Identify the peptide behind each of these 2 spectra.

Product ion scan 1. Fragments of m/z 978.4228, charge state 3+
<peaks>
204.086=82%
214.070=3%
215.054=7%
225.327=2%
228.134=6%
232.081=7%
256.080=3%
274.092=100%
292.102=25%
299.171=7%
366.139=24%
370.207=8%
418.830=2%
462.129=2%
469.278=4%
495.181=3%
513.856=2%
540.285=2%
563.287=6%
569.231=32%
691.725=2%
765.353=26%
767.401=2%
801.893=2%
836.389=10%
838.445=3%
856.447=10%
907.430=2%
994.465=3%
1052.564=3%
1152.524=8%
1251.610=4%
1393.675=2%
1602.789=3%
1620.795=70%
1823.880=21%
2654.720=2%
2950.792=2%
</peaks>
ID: VQAAVGTSAAPVPSDNH + O-linked sugar of composition HexNAc2Hex2NeuAc2 (+1312.455 Da) (site open) (90%)
Measured neutral mass: 2932.247 Da
Peak labels: 204.086 HexNAc oxonium, 228.134 b2, 274.092 NeuAc-H2O oxonium, 292.102 NeuAc oxonium, 299.171 b3, 366.139 HexHexNAc oxonium, 370.207 b4, 469.278 b5, 569.231 y5, 765.353 y7, 767.401 b9-H2O, 836.389 y8, 838.445 b10-H2O, 856.447 b10, 907.430 y9, 994.465 y10, 1052.564 b12, 1152.524 y12, 1251.610 y13, 1393.675 y15, 1620.795 Y0, 1823.880 Y1

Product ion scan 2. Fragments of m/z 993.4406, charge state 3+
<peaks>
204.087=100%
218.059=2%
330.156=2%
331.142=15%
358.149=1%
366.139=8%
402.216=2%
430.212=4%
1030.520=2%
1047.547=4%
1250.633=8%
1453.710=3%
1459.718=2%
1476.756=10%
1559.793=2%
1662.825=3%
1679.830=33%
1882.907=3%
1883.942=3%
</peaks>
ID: C(cam)GLVPVLAENYN(HexNAc5Hex3)K (90%)
Mods: carbamidomethylation on C1 and an N-glycan of composition HexNAc5Hex3 on N12 | Elemental formula: C123H200N22O60S | Source protein: Serotransferrin (TF, P02787) | Measured neutral mass: 2977.300 Da
Peak labels: 204.087 HexNAc oxonium, 218.059 b2, 331.142 b3, 366.139 HexHexNAc oxonium, 402.216 a4, 430.212 b4, 1030.520 y9-NH3, 1047.547 y9, 1476.756 Y0, 1679.830 Y1, 1882.907 Y2

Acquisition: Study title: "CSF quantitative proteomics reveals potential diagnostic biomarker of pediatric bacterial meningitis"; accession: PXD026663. Sampled organism(s): Homo sapiens. For digestion, trypsin was used. Mass spectrometer: Q Exactive. Note that fragments of known charge are reported as if singly charged.